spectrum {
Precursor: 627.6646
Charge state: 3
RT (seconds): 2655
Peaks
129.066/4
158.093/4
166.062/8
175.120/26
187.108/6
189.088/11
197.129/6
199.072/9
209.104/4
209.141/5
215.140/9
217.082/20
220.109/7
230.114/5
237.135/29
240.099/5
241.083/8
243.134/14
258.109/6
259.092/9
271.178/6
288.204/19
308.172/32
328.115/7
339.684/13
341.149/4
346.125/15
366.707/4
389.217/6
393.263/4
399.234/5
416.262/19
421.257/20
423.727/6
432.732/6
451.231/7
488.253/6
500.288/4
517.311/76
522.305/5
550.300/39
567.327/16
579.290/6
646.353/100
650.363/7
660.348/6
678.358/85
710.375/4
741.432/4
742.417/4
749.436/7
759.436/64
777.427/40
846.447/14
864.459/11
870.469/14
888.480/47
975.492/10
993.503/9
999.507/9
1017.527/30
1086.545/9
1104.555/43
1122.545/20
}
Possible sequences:
1) VHALEQVSQ[Deamidated]ELETQLR | very high, 99%
Calculated mass: 1879.9640 Da | Mass error: +4.3 ppm | Share of listed intensity explained: 94% | Source protein: Phakinin (BFSP2, Q13515) | Position in protein: 122-137 | Observed mass: 1879.972 Da | Residues the ladder does not order: V1-H2
Fragment assignments: y_1 +R (175.120), y_2 +L (288.204), y_3 +Q (416.262), y_4 +T (517.311), y_5 +E (646.353), y_6 +L (759.436), y_7 +E (888.480), y_8 +Q[Deamidated] (1017.527), y_9 +S (1104.555), b_2 +VH (237.135), b_3 +A (308.172), b_4 +L (421.257), b_5 +E (550.300), b_6 +Q (678.358), b_6++ (339.684), b_7 +V (777.427), b_7++ (389.217), b_8 +S (864.459), b_8++ (432.732), b_9 +Q[Deamidated] (993.503), b_10 +E (1122.545), y_1-NH3 (158.093), y_2-NH3 (271.178), y_3-NH3 (399.234), y_4-NH3 (500.288), y_6-H2O (741.432), y_6-NH3 (742.417), y_7-H2O (870.469), y_8-H2O (999.507), y_9-H2O (1086.545), b_6-H2O (660.348), b_8-H2O (846.447), b_8-H2O++ (423.727), b_9-H2O (975.492), b_9-H2O++ (488.253), a_2 (209.141), a_4 (393.263), a_5 (522.305), a_6 (650.363), a_7 (749.436), internal VS (187.108), internal SQ[Deamidated]-CO (189.088), internal SQ[Deamidated]-H2O (199.072), internal HA (209.104), internal LE-CO (215.140), internal SQ[Deamidated] (217.082), internal TQ (230.114), internal EQ-H2O (240.099), internal Q[Deamidated]E-H2O (241.083), internal LE (243.134), internal EQ (258.109), internal Q[Deamidated]E (259.092), internal SQ[Deamidated]E-H2O (328.115), internal SQ[Deamidated]E (346.125), internal HALE (451.231)

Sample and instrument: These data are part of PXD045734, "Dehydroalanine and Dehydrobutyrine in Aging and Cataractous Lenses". The sample is from Homo sapiens. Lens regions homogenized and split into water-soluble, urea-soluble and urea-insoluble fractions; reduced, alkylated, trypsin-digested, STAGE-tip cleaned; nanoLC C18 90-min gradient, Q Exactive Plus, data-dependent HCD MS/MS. The sample: material: lens fiber cells; extract: urea-insoluble fraction; lens region: outer nucleus. Peptides were produced with trypsin as the protease. Fragmentation = HCD.